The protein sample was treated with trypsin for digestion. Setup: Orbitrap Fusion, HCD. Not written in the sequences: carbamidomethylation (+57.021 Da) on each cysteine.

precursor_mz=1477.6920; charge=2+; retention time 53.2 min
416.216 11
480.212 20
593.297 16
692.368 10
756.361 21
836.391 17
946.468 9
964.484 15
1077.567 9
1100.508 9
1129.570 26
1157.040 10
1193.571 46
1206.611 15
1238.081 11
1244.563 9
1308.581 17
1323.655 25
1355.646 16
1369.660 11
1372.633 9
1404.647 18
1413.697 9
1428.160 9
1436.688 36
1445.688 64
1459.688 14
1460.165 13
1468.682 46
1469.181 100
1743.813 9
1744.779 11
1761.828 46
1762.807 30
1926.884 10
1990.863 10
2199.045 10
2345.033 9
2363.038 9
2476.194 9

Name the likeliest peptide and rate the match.
1) EDGNILGHKLEYNYN[+0.9840]SHNVYIM[+15.9949]ADK, probability 98%

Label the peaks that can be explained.
416.216: y4-64
480.212: y4
593.297: y5
756.361: y6
836.391: b8
946.468: b9-18
964.484: b9
1077.567: b10
1129.570: y10-64
1157.040: y19(2+)
1193.571: y10
1206.611: b11
1238.081: b21(2+)
1308.581: y11
1323.655: y23-64(2+)
1355.646: y23(2+)
1369.660: b12
1404.647: b24(2+)
1445.688: precursor-64(2+)
1468.682: precursor-18(2+)
1469.181: precursor-17(2+)
1743.813: b15-18
1744.779: b15-17
1761.828: b15
1926.884: y16-64
1990.863: y16
2199.045: b19
2345.033: b20-17

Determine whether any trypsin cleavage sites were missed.
Missed cleavage count: 1; located after K9.